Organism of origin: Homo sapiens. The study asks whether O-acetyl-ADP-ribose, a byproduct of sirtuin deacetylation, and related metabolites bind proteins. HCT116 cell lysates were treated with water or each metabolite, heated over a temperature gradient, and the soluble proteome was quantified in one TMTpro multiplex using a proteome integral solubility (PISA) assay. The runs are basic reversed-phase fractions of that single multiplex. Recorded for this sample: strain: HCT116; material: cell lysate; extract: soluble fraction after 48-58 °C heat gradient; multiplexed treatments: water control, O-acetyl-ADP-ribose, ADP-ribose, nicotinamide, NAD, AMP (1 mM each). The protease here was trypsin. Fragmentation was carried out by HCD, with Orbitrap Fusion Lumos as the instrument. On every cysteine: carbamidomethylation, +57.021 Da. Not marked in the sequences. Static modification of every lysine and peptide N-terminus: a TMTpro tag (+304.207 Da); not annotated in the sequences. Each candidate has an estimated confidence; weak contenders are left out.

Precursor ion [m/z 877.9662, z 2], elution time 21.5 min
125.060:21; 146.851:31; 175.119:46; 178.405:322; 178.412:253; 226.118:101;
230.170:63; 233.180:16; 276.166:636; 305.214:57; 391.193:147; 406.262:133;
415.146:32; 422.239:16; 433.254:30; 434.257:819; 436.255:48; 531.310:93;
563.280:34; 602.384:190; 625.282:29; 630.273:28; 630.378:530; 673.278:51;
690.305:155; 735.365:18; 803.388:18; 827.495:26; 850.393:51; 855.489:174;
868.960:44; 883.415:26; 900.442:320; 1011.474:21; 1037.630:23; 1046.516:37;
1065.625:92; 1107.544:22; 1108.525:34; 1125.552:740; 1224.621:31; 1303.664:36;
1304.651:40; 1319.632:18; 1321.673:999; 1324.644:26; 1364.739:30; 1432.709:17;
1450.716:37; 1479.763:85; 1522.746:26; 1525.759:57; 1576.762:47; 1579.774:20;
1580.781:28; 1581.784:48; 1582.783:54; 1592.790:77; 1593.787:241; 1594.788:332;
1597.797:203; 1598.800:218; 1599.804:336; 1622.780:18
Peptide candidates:
- EPVPQPLPSDDTR (99%)
Modifications: only the fixed ones | Theoretical neutral mass: 1753.9171 Da | Backbone bonds with an ion: 9 of 12 | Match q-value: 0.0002 | Protein match: U4/U6.U5 tri-snRNP-associated protein 1 (SART1, O43290) | Location: 455-467 | Species: Homo sapiens | Neutral mass: 1753.918 Da | Stretches of unproven order: P4-Q5, P8-D10
Annotation:
m/z 1321.673: y12
m/z 434.257: b1
m/z 1125.552: y10
m/z 276.166: y2
m/z 630.378: b3
m/z 900.442: y8
m/z 602.384: a3
m/z 855.489: b5
m/z 690.305: y6
m/z 391.193: y3
m/z 406.262: a1
m/z 226.118: internal-PQ
m/z 531.310: b2
m/z 1065.625: b7
m/z 1479.763: b11
m/z 305.214: whole tag
m/z 673.278: y6-NH3
m/z 436.255: internal-PQPL
m/z 175.119: y1
m/z 868.960: prec-H2O++
m/z 1304.651: y12-NH3
m/z 1303.664: y12-H2O
m/z 1108.525: y10-NH3
m/z 563.280: y10++
m/z 415.146: internal-PSDD
m/z 1224.621: y11
m/z 1364.739: b10
m/z 625.282: internal-PLPSDD
m/z 883.415: y8-NH3
m/z 827.495: a5
m/z 1037.630: a7
m/z 1107.544: y10-H2O
m/z 1011.474: y9-NH3
m/z 803.388: y7
m/z 422.239: internal-PVPQ